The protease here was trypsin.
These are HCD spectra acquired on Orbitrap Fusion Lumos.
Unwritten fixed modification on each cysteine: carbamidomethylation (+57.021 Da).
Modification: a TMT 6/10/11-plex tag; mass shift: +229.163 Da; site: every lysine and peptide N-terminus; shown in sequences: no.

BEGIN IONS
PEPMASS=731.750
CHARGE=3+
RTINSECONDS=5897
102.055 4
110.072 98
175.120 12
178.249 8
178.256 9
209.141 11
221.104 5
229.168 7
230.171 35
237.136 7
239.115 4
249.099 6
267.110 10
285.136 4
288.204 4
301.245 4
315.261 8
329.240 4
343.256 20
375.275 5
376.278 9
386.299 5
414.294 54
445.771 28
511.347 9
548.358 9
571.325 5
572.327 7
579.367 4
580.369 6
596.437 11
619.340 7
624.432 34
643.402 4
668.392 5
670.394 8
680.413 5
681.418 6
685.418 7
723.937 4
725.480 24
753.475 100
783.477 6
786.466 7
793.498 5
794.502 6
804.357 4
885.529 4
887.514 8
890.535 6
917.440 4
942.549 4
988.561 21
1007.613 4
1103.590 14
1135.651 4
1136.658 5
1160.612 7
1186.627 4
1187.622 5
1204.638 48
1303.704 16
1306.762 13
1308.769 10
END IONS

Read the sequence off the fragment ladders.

The precursor ion (m/z 731.750, charge 3+) has a neutral mass of 2192.228 Da.

The y-ion series, read from the C-terminus, with a start of 19.018 (water plus a proton):
y1 175.120: +156.102 = R
y2 288.204: +113.084 = L/I
y4 548.358: +260.154 = a gap consistent with F + L/I
y5 685.418: +137.060 = H
y6 786.466: +101.048 = T
y7 887.514: +101.048 = T
y8 988.561: +101.047 = T
y9 1103.590: +115.029 = D
y10 1204.638: +101.048 = T
y11 1303.704: +99.066 = V
Spacing between the final y ion and MH+: 889.53 = a stretch of undetermined residues

Take a proton (1.007) as the start and read the b series from the N-terminus:
b1 343.256: +342.249 = L/I with the terminal +229.16
b2 414.294: +71.038 = A
b3 511.347: +97.053 = P
b4 624.432: +113.085 = L/I
b5 753.475: +129.043 = E
b6 890.535: +137.060 = H

Sequence with mass gaps: LAPLEHVTDTTTH<gap 260.154>LR. I and L are not distinguished.

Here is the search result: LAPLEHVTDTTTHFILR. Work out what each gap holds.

FI accounts for the 260.154 gap (calc. 260.152).
Total: 2192.216 Da calculated, 2192.228 Da from the precursor.

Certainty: 0.99
Peak assignments: 753.475 -> b5, 110.072 -> immonium H, 414.294 -> b2, 1204.638 -> y10, 230.171 -> tag ion, 624.432 -> b4, 445.771 -> b6++, 725.480 -> a5, 988.561 -> y8, 343.256 -> b1, 1303.704 -> y11, 1103.590 -> y9, 175.120 -> y1, 596.437 -> a4, 209.141 -> internal HV-CO, 267.110 -> internal EH, 548.358 -> y4, 511.347 -> b3, 315.261 -> a1, 887.514 -> y7, 786.466 -> y6, 685.418 -> y5, 237.136 -> internal HV, 890.535 -> b6, 249.099 -> internal EH-H2O, 386.299 -> a2, 221.104 -> internal TH-H2O, 668.392 -> y5-NH3, 1187.622 -> y10-NH3, 1186.627 -> y10-H2O, 239.115 -> internal TH, 285.136 -> internal HF, 102.055 -> immonium E, 288.204 -> y2